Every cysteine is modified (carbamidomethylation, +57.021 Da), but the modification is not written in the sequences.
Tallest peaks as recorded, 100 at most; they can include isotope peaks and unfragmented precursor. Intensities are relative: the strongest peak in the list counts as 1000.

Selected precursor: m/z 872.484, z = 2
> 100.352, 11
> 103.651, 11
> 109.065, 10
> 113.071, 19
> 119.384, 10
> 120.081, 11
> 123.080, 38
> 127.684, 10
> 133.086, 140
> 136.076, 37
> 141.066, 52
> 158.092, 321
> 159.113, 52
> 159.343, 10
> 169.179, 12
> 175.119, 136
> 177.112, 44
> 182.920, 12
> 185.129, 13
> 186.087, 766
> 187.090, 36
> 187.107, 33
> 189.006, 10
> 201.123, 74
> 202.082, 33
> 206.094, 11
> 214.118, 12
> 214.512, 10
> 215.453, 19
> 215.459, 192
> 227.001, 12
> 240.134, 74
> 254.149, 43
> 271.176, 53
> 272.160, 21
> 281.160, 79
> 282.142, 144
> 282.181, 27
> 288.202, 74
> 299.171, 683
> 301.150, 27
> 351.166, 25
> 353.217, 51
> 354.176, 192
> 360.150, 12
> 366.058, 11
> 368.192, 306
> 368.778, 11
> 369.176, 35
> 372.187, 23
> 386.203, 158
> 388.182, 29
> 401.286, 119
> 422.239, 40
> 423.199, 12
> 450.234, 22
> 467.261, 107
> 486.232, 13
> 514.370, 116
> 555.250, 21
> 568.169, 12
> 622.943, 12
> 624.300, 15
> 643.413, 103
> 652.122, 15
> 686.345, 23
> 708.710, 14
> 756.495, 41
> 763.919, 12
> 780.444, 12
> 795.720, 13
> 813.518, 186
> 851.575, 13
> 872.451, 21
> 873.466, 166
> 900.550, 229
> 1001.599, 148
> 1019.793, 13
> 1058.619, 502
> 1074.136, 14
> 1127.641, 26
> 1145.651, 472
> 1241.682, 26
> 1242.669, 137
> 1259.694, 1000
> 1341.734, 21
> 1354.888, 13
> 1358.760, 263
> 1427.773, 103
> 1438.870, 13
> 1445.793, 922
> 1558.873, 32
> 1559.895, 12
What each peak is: 175.119: y1; 288.202: y2; 401.286: y3; 514.370: y4; 643.413: y5; 756.495: y6; 813.518: y7; 900.550: y8; 1001.599: y9; 1058.619: y10; 1145.651: y11; 1259.694: y12; 1358.760: y13; 1445.793: y14; 1558.873: y15; 186.087: b2; 299.171: b3; 386.203: b4; 686.345: b7; 1127.641: y11-H2O; 1241.682: y12-H2O; 1242.669: y12-NH3; 1341.734: y13-NH3; 1427.773: y14-H2O; 281.160: b3-H2O; 282.142: b3-NH3; 368.192: b4-H2O; 369.176: b4-NH3; 467.261: b5-H2O; 158.092: a2; 271.176: a3; 159.113: int(SV-CO); 185.129: int(AI); 187.107: int(SV); 201.123: int(IS); 202.082: int(NS); 214.118: int(VN); 254.149: int(AIS-H2O); 272.160: int(AIS); 301.150: int(SVN); 360.150: int(NSGT); 388.182: int(SVNS); 187.090: b2 iso1
Shortlist:
- NAISVNSGTSGLEILLR - 0.99
Bonds covered: 15 of 16
Observed mass: 1742.953 Da
Stretches of unproven order: N1-A2

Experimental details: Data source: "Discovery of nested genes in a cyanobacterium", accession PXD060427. Biological source: Synechocystis sp. PCC 6803. Sample details: strain: PCC 6803; material: cells; genotype: wild type with plasmid pVZ322S expressing Chr1_116115-3xFLAG; treatment: bait: Chr1_116115-3xFLAG; time: 24 h after rhamnose induction; medium: CD medium (high-density cultivation); extract: anti-FLAG co-immunoprecipitation eluate. Proteins were subjected to digestion with trypsin. Which instrument? Q Exactive HF. Charge deconvolution was applied to those fragments whose charge was readable.